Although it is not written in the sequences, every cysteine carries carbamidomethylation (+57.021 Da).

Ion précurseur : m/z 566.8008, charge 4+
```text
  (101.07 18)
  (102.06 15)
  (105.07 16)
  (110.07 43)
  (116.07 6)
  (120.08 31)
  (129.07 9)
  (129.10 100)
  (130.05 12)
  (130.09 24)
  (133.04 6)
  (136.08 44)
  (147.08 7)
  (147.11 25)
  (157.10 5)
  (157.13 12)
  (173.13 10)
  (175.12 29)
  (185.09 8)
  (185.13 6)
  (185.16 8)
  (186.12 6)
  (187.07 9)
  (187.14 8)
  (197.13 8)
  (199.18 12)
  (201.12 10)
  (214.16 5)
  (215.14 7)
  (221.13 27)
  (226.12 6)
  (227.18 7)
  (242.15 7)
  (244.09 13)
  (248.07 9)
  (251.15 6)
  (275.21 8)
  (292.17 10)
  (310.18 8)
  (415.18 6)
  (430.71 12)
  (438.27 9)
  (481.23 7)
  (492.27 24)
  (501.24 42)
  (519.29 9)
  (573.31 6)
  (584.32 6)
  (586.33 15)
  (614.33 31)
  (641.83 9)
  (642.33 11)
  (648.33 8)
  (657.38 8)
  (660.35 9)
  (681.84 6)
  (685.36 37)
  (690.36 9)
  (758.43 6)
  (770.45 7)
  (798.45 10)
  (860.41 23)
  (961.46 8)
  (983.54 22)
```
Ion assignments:
101.07,Q immonium
102.06,E immonium
110.07,H immonium
129.10,y1-H2O+
130.09,y1-NH3+
136.08,Y immonium
147.11,y1+
275.21,y2+
438.27,y3+
501.24,b4+
584.32,y9++
586.33,a5+
614.33,b5+
641.83,y10++
642.33,y10++ 13C
681.84,y11-NH3++
685.36,b6+
690.36,y11++
770.45,y6-NH3+
798.45,b7+
Proposed peptide: DRTQIALSPN[+0.9840]NHEVHIYKK
Estimated confidence: 0.85
Other possibilities: DRTQIALSPNN[+0.9840]HEVHIYKK (confidence 0.15)
Same sequence; the site is what is uncertain.
Modifications: deamidation on N10; Monoisotopic mass: 2263.1709 Da; Precursor mass error: +1.4 ppm; Share of listed intensity explained: 50%; Backbone bonds with an ion: 10 of 18; Protein match: Actin-related protein 2/3 complex subunit 1A (ARPC1A, Q92747); Species: Homo sapiens; Neutral mass: 2263.174 Da; Stretches of unproven order: D1-Q4, N11-I16

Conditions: The biological source of the sample is Homo sapiens. The study profiles proteomes of primary human endothelial cells and fibroblasts activated with interleukin 1-beta, fractionated into secreted, cytoplasmic and nuclear proteins, to define cell type-specific inflammatory signatures. This dataset holds the cytoplasmic fraction of untreated (control) normal human dermal fibroblasts, with biological and technical replicates. Experimental condition: material: primary fibroblasts; treatment: untreated control; extract: cytoplasmic fraction; method: LC-MS/MS data-dependent, Q Exactive, label-free. Digestion of the proteins employed trypsin. The data were collected using HCD fragmentation.